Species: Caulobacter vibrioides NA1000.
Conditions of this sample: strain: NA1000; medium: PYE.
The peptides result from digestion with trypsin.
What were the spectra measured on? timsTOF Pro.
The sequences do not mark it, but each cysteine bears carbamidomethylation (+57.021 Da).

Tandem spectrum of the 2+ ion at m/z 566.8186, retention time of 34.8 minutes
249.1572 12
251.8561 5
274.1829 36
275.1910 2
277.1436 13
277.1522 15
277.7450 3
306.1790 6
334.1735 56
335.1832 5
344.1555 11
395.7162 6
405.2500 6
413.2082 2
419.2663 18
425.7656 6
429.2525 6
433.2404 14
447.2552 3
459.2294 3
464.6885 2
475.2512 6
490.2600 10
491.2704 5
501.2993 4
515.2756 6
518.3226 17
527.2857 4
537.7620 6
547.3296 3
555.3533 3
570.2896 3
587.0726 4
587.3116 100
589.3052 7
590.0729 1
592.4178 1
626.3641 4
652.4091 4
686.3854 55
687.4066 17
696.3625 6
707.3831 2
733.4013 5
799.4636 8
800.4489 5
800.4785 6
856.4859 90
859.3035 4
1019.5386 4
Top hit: LYGIVPTDVR
Est. probability: 0.99
Modifications: none
Molecular formula: C52H85N13O15
Calculated monoisotopic mass: 1131.6288 Da
Share of listed intensity explained: 68%
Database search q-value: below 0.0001
From protein: Methylcrotonyl-CoA carboxylase carboxyl transferase subunit (CCNA_02252, A0A0H3CBL1)
Position in protein: 289-298
Cleavage: one end was not made by the enzyme
Order taken from the database: T7-D8, V9-R10
Assignments:
249.16,a2
274.18,y2
277.15,b2
306.18,a3
334.17,b3
335.18,y6-NH3++
429.25,b4-H2O
433.24,YGIV internal
447.26,b4
490.26,y4
570.29,y5-NH3
587.31,y5
686.39,y6
799.46,y7
856.49,y8
1019.54,y9